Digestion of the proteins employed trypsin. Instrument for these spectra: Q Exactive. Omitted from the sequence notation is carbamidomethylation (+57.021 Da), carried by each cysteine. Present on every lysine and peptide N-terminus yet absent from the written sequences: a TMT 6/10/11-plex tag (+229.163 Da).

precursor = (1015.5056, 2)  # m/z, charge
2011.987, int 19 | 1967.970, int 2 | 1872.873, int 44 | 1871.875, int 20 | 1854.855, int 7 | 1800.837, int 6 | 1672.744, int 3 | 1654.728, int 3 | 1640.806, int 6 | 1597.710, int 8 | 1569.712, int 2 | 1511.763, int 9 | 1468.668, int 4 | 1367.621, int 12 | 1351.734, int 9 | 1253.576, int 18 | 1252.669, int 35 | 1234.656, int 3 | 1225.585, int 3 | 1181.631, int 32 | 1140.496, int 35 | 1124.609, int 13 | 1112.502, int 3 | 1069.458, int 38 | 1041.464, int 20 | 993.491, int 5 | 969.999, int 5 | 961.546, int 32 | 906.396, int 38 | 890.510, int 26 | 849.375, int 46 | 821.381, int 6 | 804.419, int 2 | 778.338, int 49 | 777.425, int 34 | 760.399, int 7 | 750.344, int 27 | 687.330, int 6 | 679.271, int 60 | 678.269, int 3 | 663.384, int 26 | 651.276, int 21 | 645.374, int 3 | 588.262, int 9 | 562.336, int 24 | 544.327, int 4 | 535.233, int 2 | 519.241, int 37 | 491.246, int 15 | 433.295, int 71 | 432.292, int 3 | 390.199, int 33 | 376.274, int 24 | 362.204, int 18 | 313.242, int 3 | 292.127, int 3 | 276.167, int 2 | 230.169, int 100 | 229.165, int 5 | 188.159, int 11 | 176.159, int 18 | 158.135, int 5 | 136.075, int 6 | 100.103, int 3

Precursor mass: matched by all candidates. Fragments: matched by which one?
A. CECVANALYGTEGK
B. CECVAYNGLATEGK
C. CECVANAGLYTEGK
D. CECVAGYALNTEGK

CECVAGYALNTEGK, labeled D. Count of matched b and y ions: 18 for A, 18 for B, 18 for C and 26 for D.

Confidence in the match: near certain
Fragment matches: 136.075 Y immonium, 230.169 intact tag, 292.127 internal AGY, 362.204 a1, 376.274 y1, 390.199 b1, 433.295 y2, 491.246 a2, 519.241 b2, 544.327 y3-H2O, 562.336 y3, 645.374 y4-H2O, 651.276 a3, 663.384 y4, 679.271 b3, 750.344 a4, 760.399 y5-NH3, 777.425 y5, 778.338 b4, 821.381 a5, 849.375 b5, 890.510 y6, 906.396 b6, 961.546 y7, 1041.464 a7, 1069.458 b7, 1112.502 a8, 1124.609 y8, 1140.496 b8, 1181.631 y9, 1225.585 a9, 1234.656 y10-H2O, 1252.669 y10, 1253.576 b9, 1351.734 y11, 1367.621 b10, 1468.668 b11, 1511.763 y12, 1569.712 a12, 1597.710 b12, 1640.806 y13, 1654.728 b13